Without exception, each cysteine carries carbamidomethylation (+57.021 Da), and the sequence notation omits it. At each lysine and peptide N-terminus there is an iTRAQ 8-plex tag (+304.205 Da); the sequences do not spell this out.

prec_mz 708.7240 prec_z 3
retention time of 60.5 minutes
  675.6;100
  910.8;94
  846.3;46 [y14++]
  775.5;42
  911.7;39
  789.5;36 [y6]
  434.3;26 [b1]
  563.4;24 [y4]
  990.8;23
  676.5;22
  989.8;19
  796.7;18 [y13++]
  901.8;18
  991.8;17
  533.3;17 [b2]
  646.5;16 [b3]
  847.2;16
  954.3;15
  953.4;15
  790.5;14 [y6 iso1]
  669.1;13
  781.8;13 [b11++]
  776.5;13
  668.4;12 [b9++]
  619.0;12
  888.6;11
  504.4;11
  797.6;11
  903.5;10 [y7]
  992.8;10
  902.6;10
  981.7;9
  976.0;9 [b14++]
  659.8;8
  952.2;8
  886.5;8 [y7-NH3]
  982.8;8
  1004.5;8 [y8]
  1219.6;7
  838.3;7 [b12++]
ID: EVIELPLTNPELFQR with a sodium ion in place of a proton (+21.982 Da) (unlocalised)
Reliability: 0.90
Runners-up: nothing close

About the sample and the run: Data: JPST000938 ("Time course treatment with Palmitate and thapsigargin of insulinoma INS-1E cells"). The sample was obtained from Rattus rattus. Experimental condition: material: INS-1E insulinoma cells; strain: INS-1E. The digest was prepared with trypsin. MS2 spectra: CID, acquired on LTQ Orbitrap Velos. MS2 resolution: low (0.5 m/z tolerance).